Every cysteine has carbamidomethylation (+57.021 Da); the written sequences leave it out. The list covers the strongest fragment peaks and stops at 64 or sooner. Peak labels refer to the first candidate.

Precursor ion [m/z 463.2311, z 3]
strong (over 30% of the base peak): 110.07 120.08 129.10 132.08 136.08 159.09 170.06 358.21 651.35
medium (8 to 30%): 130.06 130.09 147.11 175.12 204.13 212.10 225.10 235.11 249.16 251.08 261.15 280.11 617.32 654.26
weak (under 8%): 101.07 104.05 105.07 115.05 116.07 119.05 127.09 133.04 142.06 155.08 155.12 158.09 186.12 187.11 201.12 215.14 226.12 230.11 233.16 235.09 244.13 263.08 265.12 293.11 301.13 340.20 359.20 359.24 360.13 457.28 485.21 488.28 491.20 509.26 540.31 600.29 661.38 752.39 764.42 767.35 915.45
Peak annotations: 147.11 y1, 204.13 y2, 261.15 y3, 358.21 y4, 457.28 y5, 359.20 y7 2+, 509.26 y9 2+, 129.10 y1-H2O, 130.09 y1-NH3, 186.12 y2-H2O, 187.11 y2-NH3, 244.13 y3-NH3, 340.20 y4-H2O, 540.31 y6-CH4SO, 212.10 internal PGG, 485.21 internal PSHY, 104.05 immonium M, 110.07 immonium H, 136.08 immonium Y, 159.09 immonium W
Suggested sequence: WPSHYLM(+15.99)VPGGK
Conf.: secure
Mods: oxidation on M7
Calculated monoisotopic mass: 1386.6754 Da
Error: -2.9 ppm
Matched intensity: 47%
Bond coverage: 7 of 11
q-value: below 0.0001
Order taken from the database: W1-S3, H4-Y5, L6-M7

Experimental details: Organisms in this study: Mycobacterium tuberculosis and Homo sapiens. Proteins digested by filter-aided sample preparation (FASP) with trypsin; shotgun LC-MS/MS on an Ultimate 3000 nano-LC coupled to a Q Exactive mass spectrometer, data-dependent acquisition. Experimental condition: extract: FASP tryptic digest. Digestion of the proteins employed trypsin. Fragmentation was carried out by HCD, with Q Exactive as the instrument.